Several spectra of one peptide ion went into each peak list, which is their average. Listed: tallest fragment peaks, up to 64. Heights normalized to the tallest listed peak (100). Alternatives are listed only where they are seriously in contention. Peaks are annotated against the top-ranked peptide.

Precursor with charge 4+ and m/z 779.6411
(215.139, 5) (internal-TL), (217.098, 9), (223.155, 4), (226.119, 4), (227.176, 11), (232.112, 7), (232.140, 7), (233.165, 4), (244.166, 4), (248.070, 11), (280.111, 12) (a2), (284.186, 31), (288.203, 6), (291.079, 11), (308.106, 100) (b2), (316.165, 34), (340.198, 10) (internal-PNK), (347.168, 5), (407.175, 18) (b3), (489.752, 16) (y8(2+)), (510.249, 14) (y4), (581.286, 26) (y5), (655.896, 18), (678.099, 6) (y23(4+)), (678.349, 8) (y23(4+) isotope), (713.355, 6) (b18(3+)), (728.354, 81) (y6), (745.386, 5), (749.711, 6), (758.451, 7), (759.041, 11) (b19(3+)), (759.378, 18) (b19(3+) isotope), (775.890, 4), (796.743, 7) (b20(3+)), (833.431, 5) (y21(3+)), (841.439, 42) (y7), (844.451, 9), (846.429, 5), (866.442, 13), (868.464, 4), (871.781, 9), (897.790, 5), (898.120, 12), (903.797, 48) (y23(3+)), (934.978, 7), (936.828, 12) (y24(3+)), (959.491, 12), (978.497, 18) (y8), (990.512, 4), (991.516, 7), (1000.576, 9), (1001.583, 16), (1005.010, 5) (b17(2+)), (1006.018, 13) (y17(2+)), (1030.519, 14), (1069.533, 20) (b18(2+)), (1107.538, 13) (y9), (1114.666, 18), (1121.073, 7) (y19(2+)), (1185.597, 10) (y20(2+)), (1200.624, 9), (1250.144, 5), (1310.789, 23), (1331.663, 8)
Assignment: FC[Carbamidomethyl]VPNKEVMPERGIHTLEHLFAGFMR - near certain
Elemental formula: C140H215N39O36S3 | Calculated monoisotopic mass: 3114.5354 Da | Protein's organism: Escherichia coli | Residues the ladder does not order: F1-C2, P4-N5, V8-M9, P10-L17, G23-R26

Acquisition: Sampled organism(s): Escherichia coli. Fragmentation was done with HCD.